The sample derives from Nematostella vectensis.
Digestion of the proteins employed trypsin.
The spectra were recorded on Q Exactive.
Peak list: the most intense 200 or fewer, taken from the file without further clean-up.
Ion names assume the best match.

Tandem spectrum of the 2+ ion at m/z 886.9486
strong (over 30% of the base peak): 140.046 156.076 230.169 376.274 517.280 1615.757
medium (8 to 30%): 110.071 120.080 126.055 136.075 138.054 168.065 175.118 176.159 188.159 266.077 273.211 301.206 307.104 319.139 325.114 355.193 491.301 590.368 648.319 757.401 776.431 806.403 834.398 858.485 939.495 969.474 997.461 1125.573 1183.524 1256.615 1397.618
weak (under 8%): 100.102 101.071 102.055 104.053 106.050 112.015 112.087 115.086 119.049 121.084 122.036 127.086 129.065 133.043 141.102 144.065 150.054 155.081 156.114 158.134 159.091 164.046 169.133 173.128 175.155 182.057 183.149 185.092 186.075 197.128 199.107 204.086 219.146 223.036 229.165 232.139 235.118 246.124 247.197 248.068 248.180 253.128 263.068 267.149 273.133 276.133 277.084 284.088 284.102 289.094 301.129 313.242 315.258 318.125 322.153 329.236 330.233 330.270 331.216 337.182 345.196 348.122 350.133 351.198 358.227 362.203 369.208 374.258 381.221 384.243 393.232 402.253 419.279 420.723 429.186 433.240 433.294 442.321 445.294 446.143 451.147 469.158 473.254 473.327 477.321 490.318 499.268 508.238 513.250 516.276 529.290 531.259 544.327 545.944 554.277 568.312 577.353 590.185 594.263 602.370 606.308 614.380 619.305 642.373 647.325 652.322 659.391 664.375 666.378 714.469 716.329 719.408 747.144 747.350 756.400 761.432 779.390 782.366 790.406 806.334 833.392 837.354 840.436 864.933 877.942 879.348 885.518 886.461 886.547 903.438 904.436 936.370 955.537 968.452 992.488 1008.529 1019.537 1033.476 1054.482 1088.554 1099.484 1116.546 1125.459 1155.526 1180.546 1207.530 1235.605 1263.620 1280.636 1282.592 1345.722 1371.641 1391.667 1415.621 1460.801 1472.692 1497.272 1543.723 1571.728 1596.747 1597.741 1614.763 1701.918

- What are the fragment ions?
  376.274 (y1 +K[TMT6plex]), 491.301 (y2 +D), 590.368 (y3 +V), 719.408 (y4 +E), 776.431 (y5 +G), 939.495 (y6 +Y), 1125.573 (y7 +W), 1256.615 (y8 +M), 1371.641 (y9 +D), 1472.692 (y10 +T), 301.206 (b1 +[TMT6plex]-A), 402.253 (b2 +T), 517.280 (b3 +D), 648.319 (b4 +M), 834.398 (b5 +W), 997.461 (b6 +Y), 1054.482 (b7 +G), 1183.524 (b8 +E), 1282.592 (b9 +V), 1397.618 (b10 +D), 384.243 (b2-H2O), 499.268 (b3-H2O), 273.211 (a1), 374.258 (a2), 806.403 (a5), 1155.526 (a8), 877.942 (precursor-H2O^2+), 348.122 (TDM internal), 350.133 (YGE internal), 102.055 (immonium E), 104.053 (immonium M), 136.075 (immonium Y), 159.091 (immonium W), 230.169 (intact tag)

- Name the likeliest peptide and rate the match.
  [TMT6plex]-ATDMWYGEVDK[TMT6plex] (confidence 0.99)

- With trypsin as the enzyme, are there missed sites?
  No site was missed.